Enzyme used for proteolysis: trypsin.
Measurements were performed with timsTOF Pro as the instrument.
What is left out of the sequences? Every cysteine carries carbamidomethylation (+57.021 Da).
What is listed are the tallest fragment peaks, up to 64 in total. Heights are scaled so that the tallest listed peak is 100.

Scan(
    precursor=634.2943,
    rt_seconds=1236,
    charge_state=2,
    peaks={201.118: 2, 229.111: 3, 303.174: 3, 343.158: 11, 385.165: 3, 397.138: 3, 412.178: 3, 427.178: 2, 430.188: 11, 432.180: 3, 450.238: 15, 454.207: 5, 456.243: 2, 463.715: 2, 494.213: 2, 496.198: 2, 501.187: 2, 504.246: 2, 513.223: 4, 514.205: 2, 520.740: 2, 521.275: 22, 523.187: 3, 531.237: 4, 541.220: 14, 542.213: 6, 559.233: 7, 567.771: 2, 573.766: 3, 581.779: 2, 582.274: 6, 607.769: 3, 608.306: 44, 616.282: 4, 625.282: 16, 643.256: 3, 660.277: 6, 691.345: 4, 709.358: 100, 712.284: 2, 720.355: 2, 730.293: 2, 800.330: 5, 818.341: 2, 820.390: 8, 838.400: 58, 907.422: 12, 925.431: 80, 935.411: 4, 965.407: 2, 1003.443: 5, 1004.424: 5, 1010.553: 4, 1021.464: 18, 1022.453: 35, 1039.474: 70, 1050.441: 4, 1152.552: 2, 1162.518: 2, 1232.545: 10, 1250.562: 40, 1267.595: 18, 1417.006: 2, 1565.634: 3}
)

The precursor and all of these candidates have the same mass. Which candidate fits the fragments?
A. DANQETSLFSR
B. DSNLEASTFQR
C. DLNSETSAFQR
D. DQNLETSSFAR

C
b and y ions matched: 1 for A, 9 for B, 15 for C and 2 for D.

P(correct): 99%
Peak labels: a2 201.118, y2 303.174, b3 343.158, b4-H2O 412.178, b4 430.188, y3 450.238, y8-H2O²⁺ 454.207, y4-NH3 504.246, y4 521.275, a5 531.237, b5-H2O 541.220, b5-NH3 542.213, b5 559.233, y10-H2O²⁺ 567.771, y5 608.306, prec-H2O²⁺ 625.282, b6-NH3 643.256, b6 660.277, y6-H2O 691.345, y6 709.358, b7-NH3 730.293, b8-H2O 800.330, b8 818.341, y7-H2O 820.390, y7 838.400, y8-H2O 907.422, y8 925.431, b9 965.407, y9-H2O 1021.464, y9-NH3 1022.453, y9 1039.474, y10 1152.552